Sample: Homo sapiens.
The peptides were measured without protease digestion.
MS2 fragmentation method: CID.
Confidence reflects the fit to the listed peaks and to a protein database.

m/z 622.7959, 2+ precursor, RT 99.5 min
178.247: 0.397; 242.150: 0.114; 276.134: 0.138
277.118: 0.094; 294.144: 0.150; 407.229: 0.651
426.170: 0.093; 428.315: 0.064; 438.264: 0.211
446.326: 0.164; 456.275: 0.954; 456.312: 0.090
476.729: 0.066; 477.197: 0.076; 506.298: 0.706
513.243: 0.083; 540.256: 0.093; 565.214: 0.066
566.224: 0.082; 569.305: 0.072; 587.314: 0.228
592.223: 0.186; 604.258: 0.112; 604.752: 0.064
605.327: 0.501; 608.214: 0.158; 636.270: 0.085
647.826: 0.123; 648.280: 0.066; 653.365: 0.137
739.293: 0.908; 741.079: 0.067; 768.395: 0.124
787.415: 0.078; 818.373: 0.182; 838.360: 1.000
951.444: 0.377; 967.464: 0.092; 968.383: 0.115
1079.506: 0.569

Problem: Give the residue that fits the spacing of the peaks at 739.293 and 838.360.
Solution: It works out to 99.067, which fits valine (V) (residue mass 99.068).

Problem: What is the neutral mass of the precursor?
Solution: Result 1243.577 Da; calc: (m/z − 1.00728) × 2.

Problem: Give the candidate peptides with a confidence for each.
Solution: AEFEDFVLQF
Confidence in the match: 99%

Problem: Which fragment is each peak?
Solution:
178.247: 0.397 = ?; 242.150: 0.114 = internal-LQ; 276.134: 0.138 = y(2)-H2O
277.118: 0.094 = y(2)-NH3; 294.144: 0.150 = y(2); 407.229: 0.651 = y(3)
426.170: 0.093 = ?; 428.315: 0.064 = ?; 438.264: 0.211 = ?
446.326: 0.164 = ?; 456.275: 0.954 = ?; 456.312: 0.090 = ?
476.729: 0.066 = ?; 477.197: 0.076 = b(4); 506.298: 0.706 = y(4)
513.243: 0.083 = ?; 540.256: 0.093 = ?; 565.214: 0.066 = ?
566.224: 0.082 = ?; 569.305: 0.072 = ?; 587.314: 0.228 = ?
592.223: 0.186 = b(5); 604.258: 0.112 = ?; 604.752: 0.064 = ?
605.327: 0.501 = ?; 608.214: 0.158 = ?; 636.270: 0.085 = ?
647.826: 0.123 = ?; 648.280: 0.066 = ?; 653.365: 0.137 = y(5)
739.293: 0.908 = b(6); 741.079: 0.067 = ?; 768.395: 0.124 = y(6)
787.415: 0.078 = ?; 818.373: 0.182 = ?; 838.360: 1.000 = b(7)
951.444: 0.377 = b(8); 967.464: 0.092 = ?; 968.383: 0.115 = ?
1079.506: 0.569 = b(9)

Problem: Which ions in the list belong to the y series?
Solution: y2, y3, y4, y5 and y6.

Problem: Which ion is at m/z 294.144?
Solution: The peak at m/z 294.144 is y(2): the last 2 residues (QF), charge 1+.

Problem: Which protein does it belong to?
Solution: Proteasome activator complex subunit 4 (PSME4, Q14997), residues 541 to 550.

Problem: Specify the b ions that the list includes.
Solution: b4, b5, b6, b7, b8 and b9.